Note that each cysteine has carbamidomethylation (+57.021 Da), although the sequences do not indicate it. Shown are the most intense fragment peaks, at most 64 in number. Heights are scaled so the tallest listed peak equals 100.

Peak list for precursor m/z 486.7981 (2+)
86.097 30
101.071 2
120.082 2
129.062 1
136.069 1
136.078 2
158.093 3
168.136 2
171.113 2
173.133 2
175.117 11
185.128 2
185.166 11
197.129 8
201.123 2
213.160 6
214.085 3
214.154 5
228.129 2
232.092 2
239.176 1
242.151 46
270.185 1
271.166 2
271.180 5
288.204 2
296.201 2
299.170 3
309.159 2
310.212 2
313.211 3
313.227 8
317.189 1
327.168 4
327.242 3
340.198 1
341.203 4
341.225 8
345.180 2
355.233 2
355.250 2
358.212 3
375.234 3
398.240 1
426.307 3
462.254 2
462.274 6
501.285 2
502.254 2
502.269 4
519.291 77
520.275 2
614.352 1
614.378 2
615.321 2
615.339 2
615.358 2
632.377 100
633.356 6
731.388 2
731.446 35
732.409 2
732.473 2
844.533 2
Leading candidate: GALVLGSSLR
How sure: 99%
Alternative assignments: nothing close
Formula: C42H77N13O13; Calculated monoisotopic mass: 971.5764 Da; Error: +5.4 ppm
Peak assignments: 632.377 = y6, 519.291 = y5, 242.151 = b3, 731.446 = y7, 86.097 = immonium L/I, 175.117 = y1, 185.166 = int LV-CO, 341.225 = b4, 313.227 = a4, 213.160 = int LV, 462.274 = y4, 214.154 = a3, 271.180 = y2-NH3, 502.269 = y5-NH3, 214.085 = int GSS-H2O, 358.212 = y3-NH3, 158.093 = y1-NH3, 375.234 = y3, 501.285 = y5-H2O, 101.071 = a2, 171.113 = int LG, 288.204 = y2, 844.533 = y8, 173.133 = int SL-CO, 615.339 = y6-NH3, 185.128 = int AL, 345.180 = int LGSS, 201.123 = int SL, 232.092 = int GSS, 270.185 = int VLG, 129.062 = b2, 614.352 = y6-H2O

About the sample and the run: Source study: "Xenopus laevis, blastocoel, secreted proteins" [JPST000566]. Species: Xenopus laevis. The proteins underwent trypsin digestion.